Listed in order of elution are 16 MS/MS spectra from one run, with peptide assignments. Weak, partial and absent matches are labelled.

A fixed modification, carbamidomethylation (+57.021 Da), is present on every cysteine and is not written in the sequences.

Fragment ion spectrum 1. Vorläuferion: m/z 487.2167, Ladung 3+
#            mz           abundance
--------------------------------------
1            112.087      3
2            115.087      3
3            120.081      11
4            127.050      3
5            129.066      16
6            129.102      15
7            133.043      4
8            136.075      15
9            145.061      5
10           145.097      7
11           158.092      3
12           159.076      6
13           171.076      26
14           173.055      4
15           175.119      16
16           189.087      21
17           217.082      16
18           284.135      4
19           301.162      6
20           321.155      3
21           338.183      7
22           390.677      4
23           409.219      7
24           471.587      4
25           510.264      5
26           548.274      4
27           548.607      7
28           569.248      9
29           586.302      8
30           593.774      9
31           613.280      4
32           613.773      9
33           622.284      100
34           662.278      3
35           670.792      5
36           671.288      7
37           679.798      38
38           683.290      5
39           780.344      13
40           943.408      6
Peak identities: 175.119 (y1) | 338.183 (y2) | 409.219 (y3) | 569.248 (y4) | 683.290 (y5) | 780.344 (y6) | 390.677 (y6++) | 943.408 (y7) | 593.774 (y9++) | 622.284 (y10++) | 679.798 (y11++) | 217.082 (b2) | 158.092 (y1-NH3) | 321.155 (y2-NH3) | 613.280 (y10-H2O++) | 613.773 (y10-NH3++) | 670.792 (y11-H2O++) | 671.288 (y11-NH3++) | 189.087 (a2) | 127.050 (GS-H2O internal) | 145.061 (GS internal) | 173.055 (N[Deamidated]G internal) | 301.162 (GSR internal) | 112.087 (immonium R-NH3) | 133.043 (immonium C(cam)) | 136.075 (immonium Y)
Interpretation: TN[Deamidated]GSRYPNCAYR
Estimated probability: 99%
Close rivals: none found
Molecular formula: C60H90N20O21S | Error: -1.9 ppm | Intensity explained: 73%

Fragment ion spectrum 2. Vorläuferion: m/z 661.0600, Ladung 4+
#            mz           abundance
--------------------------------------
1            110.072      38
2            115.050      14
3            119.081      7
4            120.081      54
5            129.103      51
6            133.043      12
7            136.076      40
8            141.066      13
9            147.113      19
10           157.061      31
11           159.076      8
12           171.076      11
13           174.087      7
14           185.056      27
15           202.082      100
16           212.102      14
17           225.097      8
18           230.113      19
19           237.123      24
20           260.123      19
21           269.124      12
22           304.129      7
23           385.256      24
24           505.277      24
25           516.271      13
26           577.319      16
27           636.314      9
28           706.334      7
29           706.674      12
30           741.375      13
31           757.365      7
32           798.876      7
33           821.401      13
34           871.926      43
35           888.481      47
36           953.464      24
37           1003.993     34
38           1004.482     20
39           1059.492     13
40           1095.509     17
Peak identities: 147.113 (y1) | 888.481 (y8) | 577.319 (y10++) | 741.375 (y13++) | 821.401 (y14++) | 871.926 (y15++) | 953.464 (y16++) | 1003.993 (y17++) | 202.082 (b2) | 129.103 (y1-H2O) | 1059.492 (y18-NH3++) | 185.056 (b2-NH3) | 174.087 (a2) | 141.066 (GT-H2O internal) | 159.076 (GT internal) | 212.102 (TQ-H2O internal) | 230.113 (TQ internal) | 110.072 (immonium H) | 120.081 (immonium F) | 133.043 (immonium C(cam)) | 136.076 (immonium Y)
Interpretation: SNFGTQTYTCNVDHKPSNTKVDK
Estimated probability: 90%
Close rivals: none found
Molecular formula: C111H173N33O40S | Error: -4.9 ppm | Intensity explained: 69%

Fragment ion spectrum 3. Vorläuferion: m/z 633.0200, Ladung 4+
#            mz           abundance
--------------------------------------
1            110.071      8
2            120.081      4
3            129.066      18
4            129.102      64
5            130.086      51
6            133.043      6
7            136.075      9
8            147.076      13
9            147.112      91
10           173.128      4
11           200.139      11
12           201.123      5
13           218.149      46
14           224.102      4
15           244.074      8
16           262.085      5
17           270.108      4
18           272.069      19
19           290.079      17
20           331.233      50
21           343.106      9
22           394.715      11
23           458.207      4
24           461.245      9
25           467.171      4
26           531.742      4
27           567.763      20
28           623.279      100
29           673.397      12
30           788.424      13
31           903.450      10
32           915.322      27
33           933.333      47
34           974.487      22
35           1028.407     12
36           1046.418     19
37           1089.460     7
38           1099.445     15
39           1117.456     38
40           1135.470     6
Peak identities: 147.112 (y1) | 218.149 (y2) | 331.233 (y3) | 673.397 (y6) | 788.424 (y7) | 394.715 (y7++) | 903.450 (y8) | 974.487 (y9) | 567.763 (y10++) | 129.102 (y1-H2O) | 130.086 (y1-NH3) | 200.139 (y2-H2O) | 201.123 (y2-NH3) | 623.279 (y11-H2O++) | 262.085 (EC-CO internal) | 272.069 (EC-H2O internal) | 290.079 (EC internal) | 110.071 (immonium H) | 133.043 (immonium C(cam))
Interpretation: [Carbamyl]-HTECCHGDLLECADDRADLAK
Estimated probability: 90%
Close rivals: none found
Molecular formula: C99H157N33O39S3 | Error: +1.2 ppm | Intensity explained: 68%

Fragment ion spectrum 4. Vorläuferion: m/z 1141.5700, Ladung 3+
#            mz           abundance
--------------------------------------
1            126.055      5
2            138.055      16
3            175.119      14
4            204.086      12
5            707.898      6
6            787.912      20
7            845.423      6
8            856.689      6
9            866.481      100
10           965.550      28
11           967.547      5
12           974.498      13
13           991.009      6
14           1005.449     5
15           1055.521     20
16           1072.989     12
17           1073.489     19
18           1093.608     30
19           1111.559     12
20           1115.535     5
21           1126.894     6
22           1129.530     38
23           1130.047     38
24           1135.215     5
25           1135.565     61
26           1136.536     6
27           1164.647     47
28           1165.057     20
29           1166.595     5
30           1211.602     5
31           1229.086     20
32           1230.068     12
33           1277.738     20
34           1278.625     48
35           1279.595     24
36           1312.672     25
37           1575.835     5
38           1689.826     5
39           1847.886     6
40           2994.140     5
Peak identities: 175.119 (y1) | 866.481 (y8) | 965.550 (y9) | 1093.608 (y10) | 1164.647 (y11) | 1277.738 (y12) | 707.898 (y13++) | 787.912 (y14++) | 1689.826 (y15) | 845.423 (y15++) | 991.009 (y17++) | 1055.521 (y18++) | 1312.672 (b11) | 1847.886 (b15) | 1072.989 (b17++) | 1129.530 (b18++) | 1165.057 (b19++) | 1229.086 (b20++) | 1278.625 (b21++) | 1135.565 (prec-NH3+++) | 1073.489 (b17++ isotope)
Interpretation: LCLDNTRKPVDEYKDCHLAQVPSHTVVAR isolated at M+1
Estimated probability: 90%
Close rivals: none found
Molecular formula: C146H237N45O46S2 | Intensity explained: 74%

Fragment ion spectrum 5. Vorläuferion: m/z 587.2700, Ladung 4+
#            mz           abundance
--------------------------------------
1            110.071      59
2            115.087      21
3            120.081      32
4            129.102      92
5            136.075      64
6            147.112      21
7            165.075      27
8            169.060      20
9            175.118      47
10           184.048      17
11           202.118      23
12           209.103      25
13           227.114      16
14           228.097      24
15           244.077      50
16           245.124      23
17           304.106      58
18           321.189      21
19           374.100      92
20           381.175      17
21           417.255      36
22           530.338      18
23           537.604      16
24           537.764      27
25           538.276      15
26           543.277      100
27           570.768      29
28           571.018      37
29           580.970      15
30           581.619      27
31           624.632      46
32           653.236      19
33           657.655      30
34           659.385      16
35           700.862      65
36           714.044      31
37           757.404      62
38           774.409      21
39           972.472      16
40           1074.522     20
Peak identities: 175.118 (y1) | 417.255 (y3) | 530.338 (y4) | 659.385 (y5) | 774.409 (y6) | 321.189 (y5-H2O++) | 136.075 (immonium Y)
Interpretation: QDMVEDYRN[Deamidated]KYEDEINKR
Estimated probability: 55%
Close rivals: Q[Deamidated]DMVEDYRNKYEDEINKR [25%]; QDMVEDYRNKYEDEINKR isolated at M+1 [5%]

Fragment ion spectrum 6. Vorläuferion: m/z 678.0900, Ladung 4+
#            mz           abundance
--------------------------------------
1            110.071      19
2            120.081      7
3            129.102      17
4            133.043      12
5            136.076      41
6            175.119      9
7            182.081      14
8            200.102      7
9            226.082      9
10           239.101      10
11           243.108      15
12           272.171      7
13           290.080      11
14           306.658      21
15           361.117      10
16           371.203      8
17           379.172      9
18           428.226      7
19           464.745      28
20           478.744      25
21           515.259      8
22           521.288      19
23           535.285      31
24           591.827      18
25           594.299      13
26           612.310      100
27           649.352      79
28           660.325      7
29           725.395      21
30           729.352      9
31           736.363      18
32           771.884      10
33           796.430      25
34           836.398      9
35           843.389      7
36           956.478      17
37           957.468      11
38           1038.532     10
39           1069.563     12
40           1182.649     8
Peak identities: 428.226 (y4) | 515.259 (y5) | 612.310 (y6) | 306.658 (y6++) | 725.395 (y7) | 796.430 (y8) | 1038.532 (y10) | 371.203 (b3) | 729.352 (b6) | 843.389 (b8) | 956.478 (b9) | 478.744 (b9++) | 1069.563 (b10) | 535.285 (b10++) | 1182.649 (b11) | 591.827 (b11++) | 736.363 (b13++) | 771.884 (b14++) | 129.102 (y1-H2O) | 594.299 (y6-H2O) | 200.102 (AQ internal) | 243.108 (QN internal) | 290.080 (CE internal) | 361.117 (CEA internal) | 379.172 (PSGH internal) | 110.071 (immonium H) | 133.043 (immonium C(cam))
Interpretation: VDRKDDGGIIICEAQNQALPSGHSK isolated at M+1
Estimated probability: 65%
Close rivals: VDRKDDGGIIICEAQ[Deamidated]NQALPSGHSK [25%]
Deamidation and a 13C precursor both add about 1 Da.

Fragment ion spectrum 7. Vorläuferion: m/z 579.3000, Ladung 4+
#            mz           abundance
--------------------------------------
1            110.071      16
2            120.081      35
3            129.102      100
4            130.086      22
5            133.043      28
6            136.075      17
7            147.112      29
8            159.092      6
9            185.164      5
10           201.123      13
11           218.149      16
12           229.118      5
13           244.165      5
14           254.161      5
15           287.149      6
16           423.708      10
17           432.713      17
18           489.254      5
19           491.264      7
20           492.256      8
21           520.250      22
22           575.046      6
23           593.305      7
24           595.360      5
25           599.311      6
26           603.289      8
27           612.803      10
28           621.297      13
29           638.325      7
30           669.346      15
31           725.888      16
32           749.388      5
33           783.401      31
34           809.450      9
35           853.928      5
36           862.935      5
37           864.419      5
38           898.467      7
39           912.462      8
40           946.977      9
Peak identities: 147.112 (y1) | 218.149 (y2) | 491.264 (y4) | 612.803 (y10++) | 669.346 (y11++) | 725.888 (y12++) | 783.401 (y13++) | 520.250 (b4) | 621.297 (b5) | 749.388 (b6) | 864.419 (b7) | 432.713 (b7++) | 489.254 (b8++) | 862.935 (b14++) | 912.462 (b15++) | 129.102 (y1-H2O) | 130.086 (y1-NH3) | 201.123 (y2-NH3) | 287.149 (b2-NH3) | 603.289 (b5-H2O) | 423.708 (b7-H2O++) | 853.928 (b14-H2O++) | 492.256 (a4) | 593.305 (a5) | 575.046 (prec-NH3++++) | 229.118 (DL internal) | 120.081 (immonium F) | 133.043 (immonium C(cam))
Interpretation: FRSETKDLLFRDDTVCLAK
Estimated probability: 99%
Close rivals: none found
Molecular formula: C101H164N28O32S | Error: -3.4 ppm | Intensity explained: 82%

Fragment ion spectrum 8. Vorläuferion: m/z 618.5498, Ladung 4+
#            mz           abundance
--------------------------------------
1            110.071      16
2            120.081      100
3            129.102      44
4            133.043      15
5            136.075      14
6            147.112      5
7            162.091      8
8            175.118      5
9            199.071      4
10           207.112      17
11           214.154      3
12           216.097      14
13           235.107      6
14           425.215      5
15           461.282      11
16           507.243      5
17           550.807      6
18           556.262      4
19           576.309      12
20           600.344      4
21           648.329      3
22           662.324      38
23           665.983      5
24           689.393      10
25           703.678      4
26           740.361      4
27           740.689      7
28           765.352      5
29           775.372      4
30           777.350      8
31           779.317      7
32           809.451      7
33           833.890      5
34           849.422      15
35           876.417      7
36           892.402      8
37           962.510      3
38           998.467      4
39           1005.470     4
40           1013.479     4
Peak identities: 175.118 (y1) | 662.324 (y5) | 777.350 (y6) | 876.417 (y7) | 1013.479 (y8) | 507.243 (y8++) | 765.352 (y12++) | 833.890 (y13++) | 556.262 (y13+++) | 998.467 (y16++) | 665.983 (y16+++) | 703.678 (y17+++) | 775.372 (y19+++) | 235.107 (b2) | 207.112 (a2) | 216.097 (SQ internal) | 110.071 (immonium H) | 120.081 (immonium F) | 133.043 (immonium C(cam))
Interpretation: FSQLSELHCDKLHVDPENFR
Estimated probability: 99%
Close rivals: none found
Molecular formula: C108H163N31O34S | Error: +0.1 ppm | Intensity explained: 59%

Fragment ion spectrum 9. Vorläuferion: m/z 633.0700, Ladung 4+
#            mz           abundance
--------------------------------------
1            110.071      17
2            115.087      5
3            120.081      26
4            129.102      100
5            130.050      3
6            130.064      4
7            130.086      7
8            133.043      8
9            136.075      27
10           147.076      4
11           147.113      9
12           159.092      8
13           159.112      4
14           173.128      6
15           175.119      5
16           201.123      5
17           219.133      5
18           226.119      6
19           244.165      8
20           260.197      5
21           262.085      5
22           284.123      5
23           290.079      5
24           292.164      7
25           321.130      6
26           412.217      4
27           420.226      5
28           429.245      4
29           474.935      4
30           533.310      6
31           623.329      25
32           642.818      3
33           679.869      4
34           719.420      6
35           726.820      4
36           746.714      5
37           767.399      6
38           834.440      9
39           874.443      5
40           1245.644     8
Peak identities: 147.113 (y1) | 260.197 (y2) | 420.226 (y3) | 533.310 (y4) | 719.420 (y6) | 834.440 (y7) | 1245.644 (y11) | 623.329 (y11++) | 679.869 (y12++) | 746.714 (y19+++) | 292.164 (b2) | 642.818 (b10++) | 129.102 (y1-H2O) | 130.086 (y1-NH3) | 284.123 (PGE internal) | 412.217 (PGEK internal) | 120.081 (immonium F) | 133.043 (immonium C(cam)) | 136.075 (immonium Y)
Interpretation: YKCEESFVKIPGEKDSVICLK
Estimated probability: 90%
Close rivals: none found
Molecular formula: C112H181N27O35S2 | Error: -5.8 ppm | Intensity explained: 69%

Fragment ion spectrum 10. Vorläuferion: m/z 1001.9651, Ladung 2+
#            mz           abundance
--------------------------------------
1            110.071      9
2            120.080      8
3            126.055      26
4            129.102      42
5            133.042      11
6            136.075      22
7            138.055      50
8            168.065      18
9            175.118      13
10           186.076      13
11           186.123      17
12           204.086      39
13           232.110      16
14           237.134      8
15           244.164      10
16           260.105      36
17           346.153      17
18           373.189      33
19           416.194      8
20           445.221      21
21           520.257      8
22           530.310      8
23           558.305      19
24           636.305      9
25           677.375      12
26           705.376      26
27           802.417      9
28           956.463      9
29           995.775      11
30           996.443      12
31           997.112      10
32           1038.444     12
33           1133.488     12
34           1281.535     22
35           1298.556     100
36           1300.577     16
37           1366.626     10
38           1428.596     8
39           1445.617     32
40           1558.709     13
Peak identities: 636.305 (y6) | 1038.444 (y10) | 1298.556 (y12) | 1445.617 (y13) | 1558.709 (y14) | 186.123 (b2) | 346.153 (b3) | 445.221 (b4) | 558.305 (b5) | 705.376 (b6) | 802.417 (b7) | 1281.535 (y12-NH3) | 1428.596 (y13-NH3) | 530.310 (a5) | 677.375 (a6) | 232.110 (CV-CO internal) | 260.105 (CV internal) | 373.189 (CVL internal) | 520.257 (CVLF internal) | 120.080 (immonium F) | 133.042 (immonium C(cam)) | 136.075 (immonium Y)
Interpretation: GKCVLFPYGGCQGNGNKF
Estimated probability: 90%
Close rivals: none found
Molecular formula: C88H131N25O25S2 | Error: -1.6 ppm | Intensity explained: 59%

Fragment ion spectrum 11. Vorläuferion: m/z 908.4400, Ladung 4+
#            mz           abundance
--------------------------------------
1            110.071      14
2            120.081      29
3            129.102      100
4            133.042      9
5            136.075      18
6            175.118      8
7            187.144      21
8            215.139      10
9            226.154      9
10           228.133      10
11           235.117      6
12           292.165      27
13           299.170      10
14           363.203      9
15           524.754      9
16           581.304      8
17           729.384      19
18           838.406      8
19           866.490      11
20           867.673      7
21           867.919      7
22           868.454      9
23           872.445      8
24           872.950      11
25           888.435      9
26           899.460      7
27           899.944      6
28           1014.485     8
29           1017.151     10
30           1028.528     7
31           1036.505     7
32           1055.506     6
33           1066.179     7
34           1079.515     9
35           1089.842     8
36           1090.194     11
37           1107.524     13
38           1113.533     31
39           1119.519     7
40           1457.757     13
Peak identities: 1119.519 (y10) | 1457.757 (y13) | 729.384 (y13++) | 1017.151 (y27+++) | 1066.179 (y28+++) | 1089.842 (y29+++) | 1113.533 (y30+++) | 292.165 (b2) | 363.203 (b3) | 581.304 (b5) | 1090.194 (b28+++) | 120.081 (immonium F) | 133.042 (immonium C(cam)) | 136.075 (immonium Y)
Interpretation: YKAAFTECCQAADKAACLLPKLDELRDEGKAS isolated at M+1
Estimated probability: 60%
Close rivals: something unlisted [40%]

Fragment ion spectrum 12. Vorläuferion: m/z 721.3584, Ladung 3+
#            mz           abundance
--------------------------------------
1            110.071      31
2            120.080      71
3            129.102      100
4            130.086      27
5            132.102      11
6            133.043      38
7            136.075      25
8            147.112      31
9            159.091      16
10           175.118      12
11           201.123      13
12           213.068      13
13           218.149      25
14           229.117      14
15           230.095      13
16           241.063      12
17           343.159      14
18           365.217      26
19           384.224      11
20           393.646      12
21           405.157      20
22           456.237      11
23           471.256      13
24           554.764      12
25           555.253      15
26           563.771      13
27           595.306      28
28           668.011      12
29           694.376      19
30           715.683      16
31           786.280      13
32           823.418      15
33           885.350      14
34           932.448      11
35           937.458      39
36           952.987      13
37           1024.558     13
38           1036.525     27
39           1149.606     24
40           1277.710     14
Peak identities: 147.112 (y1) | 218.149 (y2) | 365.217 (y3) | 595.306 (y5) | 694.376 (y6) | 823.418 (y7) | 937.458 (y8) | 1036.525 (y9) | 1149.606 (y10) | 1277.710 (y11) | 952.987 (y16++) | 668.011 (y17+++) | 405.157 (b3) | 786.280 (b6) | 393.646 (b6++) | 885.350 (b7) | 563.771 (b9++) | 129.102 (y1-H2O) | 130.086 (y1-NH3) | 201.123 (y2-NH3) | 554.764 (b9-H2O++) | 555.253 (b9-NH3++) | 133.043 (a1) | 230.095 (a2) | 715.683 (prec-NH3+++) | 229.117 (EV internal) | 343.159 (VNE internal) | 110.071 (immonium H) | 120.080 (immonium F)
Interpretation: CPFEDHVKLVNEVTEFAK
Estimated probability: 99%
Close rivals: none found
Molecular formula: C97H148N24O30S | Error: +0.9 ppm | Intensity explained: 83%

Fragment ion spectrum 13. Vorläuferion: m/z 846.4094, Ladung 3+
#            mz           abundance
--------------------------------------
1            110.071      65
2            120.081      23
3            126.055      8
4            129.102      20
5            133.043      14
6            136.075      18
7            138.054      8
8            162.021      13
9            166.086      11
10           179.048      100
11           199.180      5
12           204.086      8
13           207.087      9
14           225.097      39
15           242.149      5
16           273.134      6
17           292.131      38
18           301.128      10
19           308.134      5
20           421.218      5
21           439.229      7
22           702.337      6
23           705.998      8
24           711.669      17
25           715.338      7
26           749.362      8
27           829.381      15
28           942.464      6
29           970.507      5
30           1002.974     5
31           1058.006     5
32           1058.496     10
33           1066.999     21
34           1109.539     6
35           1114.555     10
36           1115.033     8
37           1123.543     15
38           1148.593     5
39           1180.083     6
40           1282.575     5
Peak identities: 179.048 (y1) | 292.131 (y2) | 1282.575 (y10) | 225.097 (b2) | 439.229 (b4) | 715.338 (b6) | 829.381 (b7) | 942.464 (b8) | 1066.999 (b18++) | 1123.543 (b19++) | 1180.083 (b20++) | 207.087 (b2-H2O) | 308.134 (b3-H2O) | 421.218 (b4-H2O) | 1109.539 (b10-H2O) | 1115.033 (b19-NH3++) | 110.071 (immonium H) | 120.081 (immonium F) | 133.043 (immonium C(cam)) | 136.075 (immonium Y)
Interpretation: HSTIFENLANKADRDQYELLC
Estimated probability: 90%
Close rivals: none found
Molecular formula: C109H169N31O37S | Error: +1.9 ppm | Intensity explained: 70%

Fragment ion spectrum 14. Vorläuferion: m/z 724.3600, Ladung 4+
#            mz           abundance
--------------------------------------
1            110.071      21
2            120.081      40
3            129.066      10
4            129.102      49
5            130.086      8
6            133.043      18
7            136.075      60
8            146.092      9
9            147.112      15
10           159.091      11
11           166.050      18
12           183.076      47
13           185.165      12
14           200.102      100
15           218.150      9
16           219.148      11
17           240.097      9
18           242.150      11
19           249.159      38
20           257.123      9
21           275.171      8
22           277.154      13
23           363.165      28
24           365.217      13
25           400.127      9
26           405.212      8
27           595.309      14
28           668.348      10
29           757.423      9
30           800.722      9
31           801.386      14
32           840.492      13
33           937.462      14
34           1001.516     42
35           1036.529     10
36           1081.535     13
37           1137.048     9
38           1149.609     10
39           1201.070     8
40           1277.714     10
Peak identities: 147.112 (y1) | 218.150 (y2) | 365.217 (y3) | 595.309 (y5) | 937.462 (y8) | 1036.529 (y9) | 1149.609 (y10) | 1277.714 (y11) | 757.423 (y13++) | 1001.516 (y17++) | 1081.535 (y18++) | 200.102 (b2) | 363.165 (b3) | 800.722 (b20+++) | 129.102 (y1-H2O) | 130.086 (y1-NH3) | 1137.048 (y19-NH3++) | 1201.070 (y20-NH3++) | 183.076 (b2-NH3) | 242.150 (LQ internal) | 249.159 (YL-CO internal) | 257.123 (QQ internal) | 277.154 (YL internal) | 405.212 (QYL internal) | 110.071 (immonium H) | 120.081 (immonium F) | 133.043 (immonium C(cam)) | 136.075 (immonium Y)
Interpretation: AQYLQQCPFEDHVKLVNEVTEFAK isolated at M+1
Estimated probability: 85%
Close rivals: something unlisted [15%]
Molecular formula: C130H197N33O40S | Intensity explained: 83%

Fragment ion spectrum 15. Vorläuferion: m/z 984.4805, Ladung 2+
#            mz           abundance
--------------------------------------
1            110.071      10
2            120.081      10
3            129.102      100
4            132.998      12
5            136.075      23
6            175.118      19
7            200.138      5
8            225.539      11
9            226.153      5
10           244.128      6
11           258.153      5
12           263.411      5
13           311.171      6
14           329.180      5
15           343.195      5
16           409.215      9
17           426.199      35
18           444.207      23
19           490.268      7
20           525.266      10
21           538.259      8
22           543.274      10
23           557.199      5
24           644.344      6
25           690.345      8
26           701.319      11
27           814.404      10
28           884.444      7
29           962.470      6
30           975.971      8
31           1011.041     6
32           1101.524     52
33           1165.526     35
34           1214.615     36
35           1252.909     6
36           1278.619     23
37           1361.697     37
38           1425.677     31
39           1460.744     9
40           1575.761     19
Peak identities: 175.118 (y1) | 409.215 (y3) | 538.259 (y4) | 701.319 (y5) | 814.404 (y6) | 1165.526 (y9) | 1278.619 (y10) | 1425.677 (y11) | 884.444 (y14++) | 329.180 (b3) | 444.207 (b4) | 543.274 (b5) | 690.345 (b6) | 1101.524 (y9-CH4SO) | 1214.615 (y10-CH4SO) | 1460.744 (y12-CH4SO) | 311.171 (b3-H2O) | 426.199 (b4-H2O) | 525.266 (b5-H2O) | 975.971 (prec-NH3++) | 200.138 (AK internal) | 244.128 (KD internal) | 343.195 (KDV internal) | 120.081 (immonium F) | 136.075 (immonium Y)
Interpretation: EAKDVFLGM[Oxidation]FLYEYAR
Estimated probability: 99%
Close rivals: none found
Molecular formula: C92H134N20O26S | Error: -1.7 ppm | Intensity explained: 63%

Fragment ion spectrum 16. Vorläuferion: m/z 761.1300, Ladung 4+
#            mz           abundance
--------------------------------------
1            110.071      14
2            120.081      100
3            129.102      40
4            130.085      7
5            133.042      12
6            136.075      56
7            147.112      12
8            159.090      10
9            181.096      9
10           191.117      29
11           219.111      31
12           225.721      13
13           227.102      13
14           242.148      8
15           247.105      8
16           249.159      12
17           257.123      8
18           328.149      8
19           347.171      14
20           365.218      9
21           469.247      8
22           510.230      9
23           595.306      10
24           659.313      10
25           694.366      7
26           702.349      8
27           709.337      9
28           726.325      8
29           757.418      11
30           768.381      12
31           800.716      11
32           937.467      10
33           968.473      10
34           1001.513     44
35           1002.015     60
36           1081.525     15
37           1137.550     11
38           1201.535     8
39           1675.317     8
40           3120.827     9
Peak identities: 147.112 (y1) | 365.218 (y3) | 595.306 (y5) | 694.366 (y6) | 937.467 (y8) | 757.418 (y13++) | 1001.513 (y17++) | 1081.525 (y18++) | 219.111 (b2) | 347.171 (b3) | 510.230 (b4) | 129.102 (y1-H2O) | 130.085 (y1-NH3) | 191.117 (a2) | 242.148 (LQ internal) | 257.123 (QQ internal) | 110.071 (immonium H) | 120.081 (immonium F) | 133.042 (immonium C(cam)) | 136.075 (immonium Y) | 1002.015 (y17++ isotope)
Interpretation: FAQYLQQCPFEDHVKLVNEVTEFAK isolated at M+1
Estimated probability: 90%
Close rivals: none found
Molecular formula: C139H206N34O41S | Intensity explained: 73%

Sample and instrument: The sample was prepared from Homo sapiens. Sample conditions: material: urine; clinical group: healthy; extract: protein fraction (ultrafiltration retentate, digested); fraction: fraction 7-9; method: LC-MS/MS, Q Exactive. Precursor fragmentation: HCD.